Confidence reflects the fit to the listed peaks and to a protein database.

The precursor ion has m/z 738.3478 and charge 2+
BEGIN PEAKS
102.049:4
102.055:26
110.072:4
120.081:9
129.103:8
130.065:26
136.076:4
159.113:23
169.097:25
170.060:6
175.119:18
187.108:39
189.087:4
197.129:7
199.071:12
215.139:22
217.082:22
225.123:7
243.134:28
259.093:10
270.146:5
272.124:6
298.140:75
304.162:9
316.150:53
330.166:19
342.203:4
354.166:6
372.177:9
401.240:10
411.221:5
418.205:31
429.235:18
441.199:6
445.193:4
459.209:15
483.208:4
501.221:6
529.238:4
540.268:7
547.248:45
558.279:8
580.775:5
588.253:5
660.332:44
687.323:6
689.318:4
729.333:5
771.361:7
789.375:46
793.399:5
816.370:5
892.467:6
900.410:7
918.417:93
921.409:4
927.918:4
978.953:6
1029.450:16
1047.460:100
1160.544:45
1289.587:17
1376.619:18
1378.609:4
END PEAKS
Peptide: VSELEEELENER
Chance of being right: 0.99
Modified residues: none
Formula: C60H98N16O27
Precursor mass error: +1.6 ppm
Matched intensity: 87%
Backbone bonds with an ion: 11 of 11
Protein match: Unc-54 (WBGene00117763, A0A2A6B7G8)
Position in protein: 1134-1145
Observed mass: 1474.681 Da
Residues whose order the peaks leave open: none
Peak assignments: 102.055 = imm(E), 159.113 = a2, 169.097 = b2-H2O, 175.119 = y1, 187.108 = b2, 189.087 = int(SE-CO), 199.071 = int(SE-H2O), 215.139 = int(EL-CO), 217.082 = int(SE), 225.123 = int(EL-H2O), 243.134 = int(EL), 259.093 = int(EE), 298.140 = b3-H2O, 304.162 = y2, 316.150 = b3, 330.166 = int(SEL), 354.166 = int(ELE-H2O), 372.177 = int(ELE), 401.240 = a4, 411.221 = b4-H2O, 418.205 = y3, 429.235 = b4, 459.209 = int(SELE), 501.221 = int(ELEE), 529.238 = y4-H2O, 540.268 = b5-H2O, 547.248 = y4, 558.279 = b5, 580.775 = y9++, 660.332 = y5, 687.323 = b6, 771.361 = y6-H2O, 789.375 = y6, 816.370 = b7, 900.410 = y7-H2O, 918.417 = y7, 1029.450 = y8-H2O, 1047.460 = y8, 1160.544 = y9, 1289.587 = y10, 1376.619 = y11

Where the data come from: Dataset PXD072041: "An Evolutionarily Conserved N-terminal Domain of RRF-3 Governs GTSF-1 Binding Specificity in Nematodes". Organisms in this study: Caenorhabditis briggsae and Pristionchus pacificus. Experimental condition: material: whole animals (gravid adults); genotype: wild type; treatment: IgG control (rabbit IgG); time: adult; extract: immunoprecipitation. The peptides result from digestion with trypsin. Instrument and fragmentation method: Q Exactive Plus, HCD.